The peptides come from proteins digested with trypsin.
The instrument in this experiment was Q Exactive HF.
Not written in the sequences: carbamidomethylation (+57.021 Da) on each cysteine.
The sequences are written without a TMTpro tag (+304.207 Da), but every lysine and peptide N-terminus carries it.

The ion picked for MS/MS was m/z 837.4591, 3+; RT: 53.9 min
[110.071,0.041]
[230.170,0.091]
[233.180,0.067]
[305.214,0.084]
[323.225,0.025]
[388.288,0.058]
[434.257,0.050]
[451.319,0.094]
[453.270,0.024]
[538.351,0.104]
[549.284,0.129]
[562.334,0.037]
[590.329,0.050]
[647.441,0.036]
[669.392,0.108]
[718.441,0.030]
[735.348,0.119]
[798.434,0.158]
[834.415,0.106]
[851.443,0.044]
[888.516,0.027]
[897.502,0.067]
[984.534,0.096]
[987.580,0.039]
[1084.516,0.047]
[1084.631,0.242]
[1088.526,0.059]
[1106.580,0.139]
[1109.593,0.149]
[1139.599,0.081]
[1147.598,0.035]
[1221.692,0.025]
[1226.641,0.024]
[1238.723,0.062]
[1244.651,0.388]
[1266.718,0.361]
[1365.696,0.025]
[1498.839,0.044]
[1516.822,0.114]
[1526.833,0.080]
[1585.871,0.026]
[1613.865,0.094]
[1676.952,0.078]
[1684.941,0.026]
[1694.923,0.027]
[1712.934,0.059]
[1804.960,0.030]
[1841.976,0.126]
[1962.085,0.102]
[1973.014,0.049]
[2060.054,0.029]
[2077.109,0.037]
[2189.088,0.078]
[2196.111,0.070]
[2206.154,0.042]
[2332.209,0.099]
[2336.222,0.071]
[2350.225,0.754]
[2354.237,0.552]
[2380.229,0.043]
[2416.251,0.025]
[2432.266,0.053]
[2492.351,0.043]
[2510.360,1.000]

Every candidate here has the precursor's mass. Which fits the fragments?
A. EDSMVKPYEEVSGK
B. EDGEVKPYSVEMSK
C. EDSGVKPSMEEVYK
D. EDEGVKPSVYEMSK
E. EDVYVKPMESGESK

Select B (EDGEVKPYSVEMSK). Totals of matched b and y ions: 6 for A, 23 for B, 6 for C, 19 for D and 8 for E.

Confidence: secure, 99%
Peaks accounted for:
  451.319 y1
  538.351 y2
  669.392 y3
  798.434 y4
  897.502 y5
  984.534 y6
  1147.598 y7
  1244.651 y8
  1676.952 y9
  888.516 y10^2
  1962.085 y12
  2077.109 y13
  434.257 b1
  549.284 b2
  735.348 b4
  834.415 b5
  1266.718 b6
  1526.833 b8
  1613.865 b9
  1712.934 b10
  1841.976 b11
  1973.014 b12
  2060.054 b13
  1226.641 y8-H2O
  1694.923 b10-H2O
  1238.723 a6
  1498.839 a8
  1585.871 a9
  1684.941 a10
  2510.360 precursor
  718.441 int. GEVK
  305.214 whole tag